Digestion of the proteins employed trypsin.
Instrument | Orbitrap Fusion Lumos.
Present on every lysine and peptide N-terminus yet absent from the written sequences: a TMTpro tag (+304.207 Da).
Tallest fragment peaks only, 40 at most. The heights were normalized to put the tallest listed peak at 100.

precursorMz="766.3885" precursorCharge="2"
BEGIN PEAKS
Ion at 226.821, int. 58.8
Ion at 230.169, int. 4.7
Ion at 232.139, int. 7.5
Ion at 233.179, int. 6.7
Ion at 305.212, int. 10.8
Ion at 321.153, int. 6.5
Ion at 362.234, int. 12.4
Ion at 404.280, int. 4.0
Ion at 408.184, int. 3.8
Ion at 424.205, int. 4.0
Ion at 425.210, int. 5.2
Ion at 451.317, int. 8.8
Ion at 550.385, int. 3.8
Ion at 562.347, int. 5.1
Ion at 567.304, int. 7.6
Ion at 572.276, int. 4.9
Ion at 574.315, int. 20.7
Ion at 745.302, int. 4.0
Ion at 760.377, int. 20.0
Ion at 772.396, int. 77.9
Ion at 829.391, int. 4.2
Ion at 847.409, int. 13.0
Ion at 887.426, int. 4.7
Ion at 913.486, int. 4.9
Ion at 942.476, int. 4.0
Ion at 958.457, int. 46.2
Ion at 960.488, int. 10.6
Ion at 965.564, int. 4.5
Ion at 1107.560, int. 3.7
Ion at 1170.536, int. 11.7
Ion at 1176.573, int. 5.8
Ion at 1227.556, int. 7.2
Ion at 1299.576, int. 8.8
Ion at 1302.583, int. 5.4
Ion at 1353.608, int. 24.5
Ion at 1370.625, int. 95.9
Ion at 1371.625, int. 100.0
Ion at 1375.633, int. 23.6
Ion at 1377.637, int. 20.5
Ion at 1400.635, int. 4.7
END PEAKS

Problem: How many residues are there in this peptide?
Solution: 11 residues long.

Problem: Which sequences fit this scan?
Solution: GPDADSLFSYR
Match confidence: very high

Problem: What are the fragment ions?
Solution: intact tag 305.212, y2-NH3 321.153, b1 362.234, y3-NH3 408.184, y3 425.210, y4 572.276, b3 574.315, b5 760.377, y6 772.396, b6-H2O 829.391, b6 847.409, y7 887.426, b7-H2O 942.476, y8 958.457, b7 960.488, b8 1107.560, y10 1170.536, b9-H2O 1176.573

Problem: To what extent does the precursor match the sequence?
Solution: Theory gives m/z 766.3892; the error is then -1.0 ppm.

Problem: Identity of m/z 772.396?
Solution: m/z 772.396 = y6; the last 6 residues (SLFSYR), charge 1+.

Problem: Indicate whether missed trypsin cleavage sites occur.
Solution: The peptide contains none.